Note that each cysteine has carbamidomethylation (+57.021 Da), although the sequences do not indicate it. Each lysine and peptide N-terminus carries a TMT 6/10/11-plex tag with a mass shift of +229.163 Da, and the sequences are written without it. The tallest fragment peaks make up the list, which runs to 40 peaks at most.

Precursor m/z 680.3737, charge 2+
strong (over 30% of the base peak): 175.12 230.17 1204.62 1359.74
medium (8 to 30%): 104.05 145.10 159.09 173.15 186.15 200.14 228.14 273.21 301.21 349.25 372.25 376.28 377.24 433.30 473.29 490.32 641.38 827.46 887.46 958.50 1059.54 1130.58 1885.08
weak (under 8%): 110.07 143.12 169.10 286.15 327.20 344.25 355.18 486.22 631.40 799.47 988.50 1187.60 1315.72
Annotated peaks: 104.05 is M immonium, 159.09 is W immonium, 175.12 is y1, 230.17 is intact tag, 273.21 is a1, 286.15 is y2-NH3, 301.21 is b1, 344.25 is a2, 355.18 is int. PAW, 372.25 is b2, 473.29 is b3, 486.22 is int. PAWM, 641.38 is b5, 799.47 is a6, 827.46 is b6, 887.46 is y7, 958.50 is b7, 988.50 is y8, 1059.54 is y9, 1359.74 is prec
Possible identities:
  AATPAWMVQR (confidence 0.99)
Theoretical neutral mass: 1358.7332 Da
Matched intensity: 62%
Cleavages seen: 7 of 9
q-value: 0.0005
Taxon: Cupriavidus necator
Observed mass: 1358.733 Da
Order not fixed by the main ion series: P4-A5, V8-Q9

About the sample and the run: The sample derives from Cupriavidus necator H16. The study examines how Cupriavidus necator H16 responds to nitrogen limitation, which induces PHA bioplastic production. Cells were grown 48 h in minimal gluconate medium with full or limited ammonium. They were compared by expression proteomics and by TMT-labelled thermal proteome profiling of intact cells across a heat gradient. Conditions of this sample: strain: H16; material: cells. Protease used: trypsin. MS/MS acquired on Q Exactive. Fragment m/z values are singly charged equivalents where a charge could be assigned, and as recorded otherwise.